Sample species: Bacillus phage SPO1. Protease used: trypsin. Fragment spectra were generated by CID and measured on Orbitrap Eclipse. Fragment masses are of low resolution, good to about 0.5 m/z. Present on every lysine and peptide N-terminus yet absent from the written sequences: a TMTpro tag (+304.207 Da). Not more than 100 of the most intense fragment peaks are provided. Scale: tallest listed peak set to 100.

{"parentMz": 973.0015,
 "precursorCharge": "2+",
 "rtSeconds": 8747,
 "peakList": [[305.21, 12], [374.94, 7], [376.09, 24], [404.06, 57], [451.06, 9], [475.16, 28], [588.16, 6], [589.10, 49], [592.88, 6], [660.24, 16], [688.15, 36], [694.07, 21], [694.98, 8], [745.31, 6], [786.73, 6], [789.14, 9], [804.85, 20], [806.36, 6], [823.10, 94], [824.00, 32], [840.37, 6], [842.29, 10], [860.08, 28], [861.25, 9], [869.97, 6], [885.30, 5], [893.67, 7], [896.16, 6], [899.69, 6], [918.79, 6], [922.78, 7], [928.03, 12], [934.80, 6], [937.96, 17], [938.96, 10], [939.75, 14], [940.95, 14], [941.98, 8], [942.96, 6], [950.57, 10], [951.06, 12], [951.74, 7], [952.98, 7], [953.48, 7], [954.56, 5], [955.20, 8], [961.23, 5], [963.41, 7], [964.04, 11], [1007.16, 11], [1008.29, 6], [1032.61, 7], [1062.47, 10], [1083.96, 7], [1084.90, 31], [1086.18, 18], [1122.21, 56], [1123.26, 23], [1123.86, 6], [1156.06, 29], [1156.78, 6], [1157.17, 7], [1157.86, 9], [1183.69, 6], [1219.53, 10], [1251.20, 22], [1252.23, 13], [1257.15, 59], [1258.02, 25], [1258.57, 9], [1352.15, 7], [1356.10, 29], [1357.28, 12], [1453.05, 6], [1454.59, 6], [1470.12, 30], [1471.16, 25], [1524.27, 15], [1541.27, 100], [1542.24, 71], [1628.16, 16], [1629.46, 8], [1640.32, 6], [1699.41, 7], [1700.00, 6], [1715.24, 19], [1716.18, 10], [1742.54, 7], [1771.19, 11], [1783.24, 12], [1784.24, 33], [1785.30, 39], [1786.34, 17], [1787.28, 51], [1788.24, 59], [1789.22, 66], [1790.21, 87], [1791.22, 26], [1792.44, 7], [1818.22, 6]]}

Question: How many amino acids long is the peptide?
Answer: Its length is 15 residues.

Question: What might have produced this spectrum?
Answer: VANVTAFDETFEAAR
Posterior probability: 99%

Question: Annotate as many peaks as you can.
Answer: a1 = 376.09 | b1 = 404.06 | b2 = 475.16 | b3 = 589.10 | y5 = 592.88 | a4 = 660.24 | b4 = 688.15 | y6 = 694.07 | y6 13C = 694.98 | b5 = 789.14 | y7 = 823.10 | y7 13C = 824.00 | b6-H2O = 842.29 | b6 = 860.08 | b6 13C = 861.25 | y8 = 937.96 | y8 13C = 938.96 | p-H2O²⁺ = 964.04 | b7 = 1007.16 | b7 13C = 1008.29 | b8 = 1122.21 | b8 13C = 1123.26 | y10 = 1156.06 | b9 = 1251.20 | b9 13C = 1252.23 | y11 = 1257.15 | y11 13C = 1258.02 | y14 = 1541.27 | y14 13C = 1542.24 | b13 = 1699.41 | a14 = 1742.54